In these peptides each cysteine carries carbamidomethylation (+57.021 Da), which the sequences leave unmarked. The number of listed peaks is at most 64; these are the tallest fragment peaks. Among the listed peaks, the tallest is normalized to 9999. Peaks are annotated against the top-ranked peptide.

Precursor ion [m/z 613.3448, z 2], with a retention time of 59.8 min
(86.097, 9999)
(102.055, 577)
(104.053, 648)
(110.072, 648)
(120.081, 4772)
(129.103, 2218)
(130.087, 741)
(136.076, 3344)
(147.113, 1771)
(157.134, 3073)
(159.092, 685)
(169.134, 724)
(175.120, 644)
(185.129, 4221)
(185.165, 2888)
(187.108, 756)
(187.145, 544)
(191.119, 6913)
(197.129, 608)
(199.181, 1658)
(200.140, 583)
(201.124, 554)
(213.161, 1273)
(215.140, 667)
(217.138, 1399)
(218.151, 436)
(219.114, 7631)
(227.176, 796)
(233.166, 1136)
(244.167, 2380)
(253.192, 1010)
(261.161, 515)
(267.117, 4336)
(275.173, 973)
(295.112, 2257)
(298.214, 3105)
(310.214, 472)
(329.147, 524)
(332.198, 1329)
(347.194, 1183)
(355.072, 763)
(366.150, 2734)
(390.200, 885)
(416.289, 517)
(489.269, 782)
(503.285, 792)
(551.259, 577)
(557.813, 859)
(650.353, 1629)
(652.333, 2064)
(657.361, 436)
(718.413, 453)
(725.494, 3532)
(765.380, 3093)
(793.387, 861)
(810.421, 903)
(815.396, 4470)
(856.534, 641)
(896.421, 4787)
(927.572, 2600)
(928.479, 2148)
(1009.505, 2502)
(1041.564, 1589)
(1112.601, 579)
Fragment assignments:
86.097,immonium L/I
815.396,y7
185.129,b2
136.076,immonium Y
298.214,b3
157.134,a2
129.103,y1-H2O
928.479,y8
652.333,y6
147.113,y1
1041.564,y9
275.173,y3
390.200,y4
489.269,y5
130.087,y1-NH3
200.140,y2-H2O
1112.601,y10
201.124,y2-NH3
218.151,y2
Possible sequences:
1. IALLYYVDGAK - 0.99
Calculated mass: 1224.6754 Da
Explained intensity: 36%
Bond coverage: 10 of 10
Precursor neutral mass: 1224.675 Da
Further peaks fit a co-eluting peptide: AFIMDFGVAEK, 2+, precursor 614.31. Ions: b2 219.114, b3 332.198, y3 347.194, y5 503.285, y6 650.353, y7 765.380, y8 896.421, y9 1009.505

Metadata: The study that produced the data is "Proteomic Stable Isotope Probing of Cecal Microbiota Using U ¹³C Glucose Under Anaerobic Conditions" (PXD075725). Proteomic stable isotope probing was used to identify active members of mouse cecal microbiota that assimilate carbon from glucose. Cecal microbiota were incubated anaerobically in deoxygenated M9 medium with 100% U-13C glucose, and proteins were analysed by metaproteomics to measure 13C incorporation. Proteins were proteolysed with trypsin. Instrument: Orbitrap Fusion Lumos, HCD.